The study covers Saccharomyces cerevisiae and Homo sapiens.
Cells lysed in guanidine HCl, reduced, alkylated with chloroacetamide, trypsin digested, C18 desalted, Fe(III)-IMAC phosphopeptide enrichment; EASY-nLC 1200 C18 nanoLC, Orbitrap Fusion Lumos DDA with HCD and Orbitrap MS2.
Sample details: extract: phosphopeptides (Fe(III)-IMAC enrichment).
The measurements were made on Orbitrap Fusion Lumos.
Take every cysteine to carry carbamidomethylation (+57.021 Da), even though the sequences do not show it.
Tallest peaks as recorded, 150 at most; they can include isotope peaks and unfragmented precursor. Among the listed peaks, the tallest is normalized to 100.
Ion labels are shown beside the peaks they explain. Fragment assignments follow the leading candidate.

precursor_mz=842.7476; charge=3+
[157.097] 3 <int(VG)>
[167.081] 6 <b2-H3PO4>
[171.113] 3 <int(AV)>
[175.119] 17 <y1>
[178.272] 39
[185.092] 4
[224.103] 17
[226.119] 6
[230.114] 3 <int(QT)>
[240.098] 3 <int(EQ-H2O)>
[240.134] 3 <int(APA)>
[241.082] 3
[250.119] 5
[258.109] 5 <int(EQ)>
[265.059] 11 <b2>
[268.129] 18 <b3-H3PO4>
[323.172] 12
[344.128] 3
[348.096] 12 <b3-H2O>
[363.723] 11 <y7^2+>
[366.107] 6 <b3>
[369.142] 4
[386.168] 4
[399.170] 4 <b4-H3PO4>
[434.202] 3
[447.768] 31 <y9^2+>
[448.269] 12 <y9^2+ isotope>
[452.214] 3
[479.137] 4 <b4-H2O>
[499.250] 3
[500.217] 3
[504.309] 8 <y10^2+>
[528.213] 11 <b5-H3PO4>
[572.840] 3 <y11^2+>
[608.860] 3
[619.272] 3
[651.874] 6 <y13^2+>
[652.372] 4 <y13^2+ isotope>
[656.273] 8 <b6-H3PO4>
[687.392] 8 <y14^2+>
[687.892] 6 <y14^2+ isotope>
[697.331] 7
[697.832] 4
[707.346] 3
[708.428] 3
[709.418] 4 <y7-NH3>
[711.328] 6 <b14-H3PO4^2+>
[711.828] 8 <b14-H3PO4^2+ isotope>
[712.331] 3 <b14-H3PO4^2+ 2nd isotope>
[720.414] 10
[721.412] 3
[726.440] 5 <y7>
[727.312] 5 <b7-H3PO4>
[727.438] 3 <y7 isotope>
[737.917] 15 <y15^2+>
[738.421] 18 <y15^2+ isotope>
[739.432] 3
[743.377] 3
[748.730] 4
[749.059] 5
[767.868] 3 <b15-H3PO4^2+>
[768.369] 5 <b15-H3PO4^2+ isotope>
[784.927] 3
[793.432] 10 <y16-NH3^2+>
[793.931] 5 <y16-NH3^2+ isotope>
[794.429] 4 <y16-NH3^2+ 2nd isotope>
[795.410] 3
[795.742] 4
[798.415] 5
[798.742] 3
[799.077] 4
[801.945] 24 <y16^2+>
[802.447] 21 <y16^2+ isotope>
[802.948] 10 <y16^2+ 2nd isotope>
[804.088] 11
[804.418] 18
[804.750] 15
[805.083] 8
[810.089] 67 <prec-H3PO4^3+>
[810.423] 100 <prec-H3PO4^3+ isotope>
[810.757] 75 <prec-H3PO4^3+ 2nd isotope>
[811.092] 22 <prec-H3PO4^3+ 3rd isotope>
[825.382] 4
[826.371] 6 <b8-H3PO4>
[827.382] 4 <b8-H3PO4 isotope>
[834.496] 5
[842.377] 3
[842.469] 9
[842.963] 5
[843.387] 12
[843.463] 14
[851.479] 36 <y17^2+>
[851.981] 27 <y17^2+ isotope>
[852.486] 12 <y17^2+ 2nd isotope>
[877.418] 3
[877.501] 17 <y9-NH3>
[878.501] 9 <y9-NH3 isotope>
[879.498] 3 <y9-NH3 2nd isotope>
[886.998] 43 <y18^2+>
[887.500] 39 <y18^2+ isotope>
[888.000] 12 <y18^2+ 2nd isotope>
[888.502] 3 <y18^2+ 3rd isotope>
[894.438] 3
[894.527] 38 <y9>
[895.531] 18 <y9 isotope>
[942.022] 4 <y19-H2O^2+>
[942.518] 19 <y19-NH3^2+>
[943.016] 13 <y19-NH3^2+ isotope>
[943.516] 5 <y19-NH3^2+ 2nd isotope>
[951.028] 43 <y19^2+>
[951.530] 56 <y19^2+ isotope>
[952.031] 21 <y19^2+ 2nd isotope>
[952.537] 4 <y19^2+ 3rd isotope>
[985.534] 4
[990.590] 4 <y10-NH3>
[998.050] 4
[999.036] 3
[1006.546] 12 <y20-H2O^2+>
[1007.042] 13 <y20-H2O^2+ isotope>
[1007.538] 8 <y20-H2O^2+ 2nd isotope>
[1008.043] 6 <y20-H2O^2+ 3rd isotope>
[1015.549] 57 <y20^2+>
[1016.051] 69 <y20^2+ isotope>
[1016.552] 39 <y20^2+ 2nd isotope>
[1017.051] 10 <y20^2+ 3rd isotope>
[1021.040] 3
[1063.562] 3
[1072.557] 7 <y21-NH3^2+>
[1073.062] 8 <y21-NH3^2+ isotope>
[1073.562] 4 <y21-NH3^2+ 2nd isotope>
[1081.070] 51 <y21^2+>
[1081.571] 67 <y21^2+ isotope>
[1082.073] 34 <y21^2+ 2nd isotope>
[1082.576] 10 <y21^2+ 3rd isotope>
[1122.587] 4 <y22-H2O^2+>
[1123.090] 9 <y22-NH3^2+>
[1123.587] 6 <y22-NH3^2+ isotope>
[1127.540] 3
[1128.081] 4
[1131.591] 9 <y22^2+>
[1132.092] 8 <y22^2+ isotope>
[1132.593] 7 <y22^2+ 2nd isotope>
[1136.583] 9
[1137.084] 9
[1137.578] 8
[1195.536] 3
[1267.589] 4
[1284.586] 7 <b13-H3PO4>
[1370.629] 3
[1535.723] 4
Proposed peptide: S(+79.97)PTMEQAVQTASAHLPAPAAVGRR
Match probability: 98%
Modified residues: phosphorylation on S1
Molecular formula: C103H173N34O36PS
Share of listed intensity explained: 81%
Bond coverage: 15 of 23
Order taken from the database: S1-P2, S12-A13, P16-A17, P18-R23